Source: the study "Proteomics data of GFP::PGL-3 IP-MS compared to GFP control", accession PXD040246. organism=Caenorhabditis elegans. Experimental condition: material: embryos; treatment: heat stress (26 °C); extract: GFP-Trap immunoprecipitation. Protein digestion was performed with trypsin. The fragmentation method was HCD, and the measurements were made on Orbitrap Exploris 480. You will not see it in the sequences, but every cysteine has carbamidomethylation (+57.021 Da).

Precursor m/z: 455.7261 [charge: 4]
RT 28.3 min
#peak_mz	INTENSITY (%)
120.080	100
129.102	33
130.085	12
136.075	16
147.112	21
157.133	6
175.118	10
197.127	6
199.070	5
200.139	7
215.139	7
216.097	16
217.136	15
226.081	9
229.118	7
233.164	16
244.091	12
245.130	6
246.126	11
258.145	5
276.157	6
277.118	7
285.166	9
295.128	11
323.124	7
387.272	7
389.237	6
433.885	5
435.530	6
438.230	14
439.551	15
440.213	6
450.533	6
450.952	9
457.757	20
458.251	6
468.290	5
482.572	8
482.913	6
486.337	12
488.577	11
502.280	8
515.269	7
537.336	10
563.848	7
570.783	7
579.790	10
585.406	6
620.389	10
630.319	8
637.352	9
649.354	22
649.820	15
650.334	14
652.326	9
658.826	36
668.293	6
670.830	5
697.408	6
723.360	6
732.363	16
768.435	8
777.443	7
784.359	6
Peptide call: NEIFGTEDHKPYLEK (prob. 99%)
PTMs: none | Calculated mass: 1818.8788 Da | Intensity explained: 56% | Bond coverage: 12 of 14 | Protein match: Protein phosphatase ppm-1.A (ppm-1.A, Q19775) | Residues: 246-260 | Species: Caenorhabditis elegans | Residues the ladder does not order: N1-E2, P11-Y12
Labelled peaks:
147.112,y(1) +K
276.157,y(2) +E
389.237,y(3) +L
649.354,y(5) +PY
777.443,y(6) +K
457.757,y(7)^2+ +H
515.269,y(8)^2+ +D
579.790,y(9)^2+ +E
630.319,y(10)^2+ +T
658.826,y(11)^2+ +G
439.551,y(11)^3+
732.363,y(12)^2+ +F
488.577,y(12)^3+
244.091,b(2) +NE
129.102,y(1)-H2O
130.085,y(1)-NH3
258.145,y(2)-H2O
570.783,y(9)-H2O^2+
649.820,y(11)-H2O^2+
723.360,y(12)-H2O^2+
226.081,b(2)-H2O
216.097,a(2)
120.080,Imm-F
136.075,Imm-Y